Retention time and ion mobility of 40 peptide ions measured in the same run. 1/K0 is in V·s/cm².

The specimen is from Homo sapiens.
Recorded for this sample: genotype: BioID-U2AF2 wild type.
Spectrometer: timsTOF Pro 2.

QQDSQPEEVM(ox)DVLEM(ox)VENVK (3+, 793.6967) RT 85.5 min; 1/K0 = 1.040
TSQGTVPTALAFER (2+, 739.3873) RT 61.5 min; 1/K0 = 1.018
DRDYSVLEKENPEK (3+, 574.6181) RT 39.2 min; 1/K0 = 0.904
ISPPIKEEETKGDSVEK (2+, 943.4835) RT 35.9 min; 1/K0 = 1.152
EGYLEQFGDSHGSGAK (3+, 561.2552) RT 47.6 min; 1/K0 = 0.871
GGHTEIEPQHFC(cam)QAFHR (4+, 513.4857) RT 43.4 min; 1/K0 = 0.805
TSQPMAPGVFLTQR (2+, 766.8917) RT 66.4 min; 1/K0 = 1.034
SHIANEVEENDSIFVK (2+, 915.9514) RT 57.2 min; 1/K0 = 1.146
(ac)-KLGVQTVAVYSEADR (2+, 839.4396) RT 64.1 min; 1/K0 = 1.089
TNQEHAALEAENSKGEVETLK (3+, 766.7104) RT 39.6 min; 1/K0 = 1.013
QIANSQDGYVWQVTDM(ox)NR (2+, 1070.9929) RT 63.3 min; 1/K0 = 1.187
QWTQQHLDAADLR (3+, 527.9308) RT 51.5 min; 1/K0 = 0.885
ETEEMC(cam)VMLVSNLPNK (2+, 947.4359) RT 76.9 min; 1/K0 = 1.130
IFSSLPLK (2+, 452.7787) RT 62.1 min; 1/K0 = 0.822
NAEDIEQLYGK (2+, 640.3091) RT 55.5 min; 1/K0 = 0.960
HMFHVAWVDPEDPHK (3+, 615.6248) RT 56.0 min; 1/K0 = 0.909
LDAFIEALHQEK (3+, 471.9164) RT 61.8 min; 1/K0 = 0.831
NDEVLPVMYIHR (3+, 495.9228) RT 66.7 min; 1/K0 = 0.839
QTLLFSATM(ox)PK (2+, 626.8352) RT 59.2 min; 1/K0 = 0.987
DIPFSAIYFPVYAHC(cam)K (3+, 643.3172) RT 87.5 min; 1/K0 = 0.949
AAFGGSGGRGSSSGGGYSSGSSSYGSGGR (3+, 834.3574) RT 30.8 min; 1/K0 = 1.103
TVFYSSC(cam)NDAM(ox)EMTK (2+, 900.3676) RT 51.3 min; 1/K0 = 1.099
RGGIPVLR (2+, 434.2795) RT 53.4 min; 1/K0 = 0.825
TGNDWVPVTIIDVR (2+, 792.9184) RT 86.8 min; 1/K0 = 1.039
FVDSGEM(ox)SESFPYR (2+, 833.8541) RT 57.2 min; 1/K0 = 1.051
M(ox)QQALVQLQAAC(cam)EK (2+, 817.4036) RT 54.1 min; 1/K0 = 1.072
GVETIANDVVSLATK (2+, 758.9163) RT 84.9 min; 1/K0 = 1.025
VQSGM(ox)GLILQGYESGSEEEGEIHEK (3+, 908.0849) RT 61.4 min; 1/K0 = 1.106
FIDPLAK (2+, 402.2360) RT 58.8 min; 1/K0 = 0.803
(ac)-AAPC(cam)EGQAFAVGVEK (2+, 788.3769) RT 67.1 min; 1/K0 = 1.087
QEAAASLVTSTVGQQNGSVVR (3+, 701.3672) RT 61.6 min; 1/K0 = 0.977
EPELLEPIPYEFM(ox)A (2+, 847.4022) RT 98.9 min; 1/K0 = 1.076
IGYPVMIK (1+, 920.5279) RT 59.8 min; 1/K0 = 1.220
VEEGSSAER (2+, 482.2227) RT 10.4 min; 1/K0 = 0.804
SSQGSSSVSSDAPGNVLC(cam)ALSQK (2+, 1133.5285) RT 70.2 min; 1/K0 = 1.268
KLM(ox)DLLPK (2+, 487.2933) RT 50.0 min; 1/K0 = 0.877
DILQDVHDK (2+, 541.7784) RT 43.1 min; 1/K0 = 0.908
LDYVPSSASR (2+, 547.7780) RT 42.2 min; 1/K0 = 0.901
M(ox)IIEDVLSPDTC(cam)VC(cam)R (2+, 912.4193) RT 71.3 min; 1/K0 = 1.123
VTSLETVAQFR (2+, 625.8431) RT 61.9 min; 1/K0 = 0.943